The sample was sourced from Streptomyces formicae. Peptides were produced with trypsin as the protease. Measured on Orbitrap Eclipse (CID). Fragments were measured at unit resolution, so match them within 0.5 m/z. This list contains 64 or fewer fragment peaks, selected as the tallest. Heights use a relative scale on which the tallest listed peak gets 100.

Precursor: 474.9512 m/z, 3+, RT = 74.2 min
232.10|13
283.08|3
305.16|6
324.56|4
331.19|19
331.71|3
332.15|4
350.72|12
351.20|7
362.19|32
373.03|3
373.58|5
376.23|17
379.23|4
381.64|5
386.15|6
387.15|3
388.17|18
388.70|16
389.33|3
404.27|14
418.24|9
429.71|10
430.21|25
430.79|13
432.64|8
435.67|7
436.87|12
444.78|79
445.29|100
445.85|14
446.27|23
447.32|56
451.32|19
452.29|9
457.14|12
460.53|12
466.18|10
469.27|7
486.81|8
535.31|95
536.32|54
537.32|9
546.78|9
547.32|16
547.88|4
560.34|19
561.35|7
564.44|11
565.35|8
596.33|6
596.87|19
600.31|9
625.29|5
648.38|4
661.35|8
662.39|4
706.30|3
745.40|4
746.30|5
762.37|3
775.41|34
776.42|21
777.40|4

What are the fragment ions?
232.10: y2 +GR
331.19: y3 +V
535.31: y5 +GF
648.38: y6 +L
762.37: y8 +GG
404.27: b1 +[TMTpro]-V
560.34: b3 +GV
661.35: b4 +T
775.41: b6 +GG
388.17: b6^2+
444.78: b7^2+ +L
547.32: b9^2+ +GF
596.33: b10^2+ +V
745.40: y8-17
376.23: a1
561.35: b3 M+1
662.39: b4 M+1
776.42: b6 M+1

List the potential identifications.
[TMTpro]-VGVTGGLGFVGR
Chance of being right: 0.99

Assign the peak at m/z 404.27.
The peak at m/z 404.27 is the ion b1, which here means the first residue (V), charge 1+.

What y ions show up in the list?
y2, y3, y5, y6 and y8.

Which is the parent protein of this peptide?
UDP-glucose 4-epimerase (KY5_0698, A0A291Q2K6), residues 22 to 33.